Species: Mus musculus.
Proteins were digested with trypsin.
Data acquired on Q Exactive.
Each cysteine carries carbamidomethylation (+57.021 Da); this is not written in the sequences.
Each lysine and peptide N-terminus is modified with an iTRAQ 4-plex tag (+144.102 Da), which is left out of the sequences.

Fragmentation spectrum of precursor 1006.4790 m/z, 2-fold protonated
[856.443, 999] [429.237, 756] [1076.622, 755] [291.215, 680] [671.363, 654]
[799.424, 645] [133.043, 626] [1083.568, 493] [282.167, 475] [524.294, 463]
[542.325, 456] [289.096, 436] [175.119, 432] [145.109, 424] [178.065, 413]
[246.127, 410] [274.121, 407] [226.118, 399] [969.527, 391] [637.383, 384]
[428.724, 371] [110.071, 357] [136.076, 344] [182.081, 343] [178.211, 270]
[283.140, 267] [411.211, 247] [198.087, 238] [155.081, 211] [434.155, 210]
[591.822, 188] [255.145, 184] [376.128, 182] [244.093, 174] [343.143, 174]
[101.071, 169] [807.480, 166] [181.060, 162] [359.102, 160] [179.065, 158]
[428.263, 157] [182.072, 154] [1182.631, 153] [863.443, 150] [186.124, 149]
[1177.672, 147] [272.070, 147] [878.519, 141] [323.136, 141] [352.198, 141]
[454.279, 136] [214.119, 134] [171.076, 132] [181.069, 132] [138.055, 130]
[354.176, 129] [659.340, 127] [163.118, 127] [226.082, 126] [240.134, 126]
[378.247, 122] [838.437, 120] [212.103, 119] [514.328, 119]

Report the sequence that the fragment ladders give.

The precursor's neutral mass is 2010.943 Da, given m/z 1006.4790 and charge 2+.

b ladder, starting at 1.007 for a proton, read from the N-terminus:
b1 282.167: +281.160 = H with the terminal +144.10
b2 429.237: +147.070 = F
b3 542.325: +113.088 = L/I
b4 671.363: +129.038 = E
b5 799.424: +128.061 = Q
b6 856.443: +57.019 = G
b7 969.527: +113.084 = L/I
b8 1083.568: +114.041 = N
b9 1182.631: +99.063 = V
Step from the final b ion to the whole peptide (MH+ - H2O): 811.31 = a gap, not read here

Sequence with mass gaps: HFLEQGLNV[811.31]. I and L are not distinguished.

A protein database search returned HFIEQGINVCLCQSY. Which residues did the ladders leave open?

811.31 = C[+57.0215]LC[+57.0215]QSY (calculated 811.299)
Its calculated mass is 2010.941 Da, and the precursor gives 2010.943.

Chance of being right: 99%
Peak annotations:
* 101.071 = imm(Q)
* 110.071 = imm(H)
* 133.043 = imm(C(cam))
* 136.076 = imm(Y)
* 145.109 = whole tag
* 182.081 = y1
* 282.167 = b1
* 376.128 = internal CQS
* 429.237 = b2
* 434.155 = internal CLC
* 514.328 = a3
* 542.325 = b3
* 591.822 = b9++
* 671.363 = b4
* 799.424 = b5
* 838.437 = b6-H2O
* 856.443 = b6
* 969.527 = b7
* 1083.568 = b8
* 1182.631 = b9